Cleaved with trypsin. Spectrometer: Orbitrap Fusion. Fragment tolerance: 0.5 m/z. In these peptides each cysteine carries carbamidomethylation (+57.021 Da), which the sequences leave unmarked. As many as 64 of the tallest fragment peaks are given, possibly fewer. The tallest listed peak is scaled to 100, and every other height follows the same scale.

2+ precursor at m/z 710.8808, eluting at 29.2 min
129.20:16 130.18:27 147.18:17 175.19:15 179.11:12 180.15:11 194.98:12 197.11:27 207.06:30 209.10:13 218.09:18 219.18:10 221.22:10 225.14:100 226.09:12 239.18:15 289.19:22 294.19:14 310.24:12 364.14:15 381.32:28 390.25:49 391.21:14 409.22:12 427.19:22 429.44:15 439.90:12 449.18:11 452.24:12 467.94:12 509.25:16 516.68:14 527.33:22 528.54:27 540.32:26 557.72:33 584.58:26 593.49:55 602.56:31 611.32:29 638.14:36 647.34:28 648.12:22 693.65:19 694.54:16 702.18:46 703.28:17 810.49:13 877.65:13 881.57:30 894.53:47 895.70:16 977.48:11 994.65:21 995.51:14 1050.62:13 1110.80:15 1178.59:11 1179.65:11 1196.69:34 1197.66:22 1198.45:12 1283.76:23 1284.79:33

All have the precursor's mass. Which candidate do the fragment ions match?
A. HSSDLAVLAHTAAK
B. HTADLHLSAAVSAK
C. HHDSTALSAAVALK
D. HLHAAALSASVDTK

A - HSSDLAVLAHTAAK.

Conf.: near certain, 99%
Assigned peaks:
b2: 225.14
y4: 390.25
b9: 894.53
precursor-H2O 2+: 702.18
b13 2+: 638.14
y12: 1196.69
b12 2+: 602.56
y9: 881.57
b2-H2O: 207.06
b6: 611.32
a2: 197.11
b5: 540.32
y13: 1283.76
y5: 527.33
b4: 427.19
y3: 289.19
y12 isotope: 1197.66
y10: 994.65
y2: 218.09
y1: 147.18
y1-H2O: 129.20
b9 isotope: 895.70
b3-H2O: 294.19
y4 isotope: 391.21
y10 isotope: 995.51
y8: 810.49
b4-H2O: 409.22